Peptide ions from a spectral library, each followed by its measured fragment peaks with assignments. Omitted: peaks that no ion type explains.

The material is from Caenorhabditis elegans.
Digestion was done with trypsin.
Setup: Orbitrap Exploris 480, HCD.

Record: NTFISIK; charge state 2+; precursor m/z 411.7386
120.080 100 <Imm-F>
129.102 29 <y1-H2O>
130.086 23 <y1-NH3>
147.112 47 <y1>
188.102 33 <a2>
198.086 8 <b2-H2O>
201.123 15 <int IS>
216.097 20 <b2>
260.196 17 <y2>
330.179 11 <int FIS-H2O>
347.228 55 <y3>
348.188 10 <int FIS>
402.730 12 <precursor-H2O^2+>
460.309 54 <y4>
607.379 52 <y5>
708.423 15 <y6>
Confidence: firm, 99%

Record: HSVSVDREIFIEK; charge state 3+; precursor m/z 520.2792
120.080 30 <Imm-F>
129.102 100 <y1-H2O>
130.086 59 <y1-NH3>
147.112 79 <y1>
225.097 38 <b2>
258.143 32 <y2-H2O>
276.152 26 <y2>
455.725 13 <b8^2+>
512.261 50 <b9^2+>
514.271 41 <precursor-H2O^3+>
576.788 19 <b10-H2O^2+>
585.795 68 <b10^2+>
642.344 18 <b11^2+>
667.871 17 <y11^2+>
711.381 37 <y12^2+>
Confidence: firm, 99%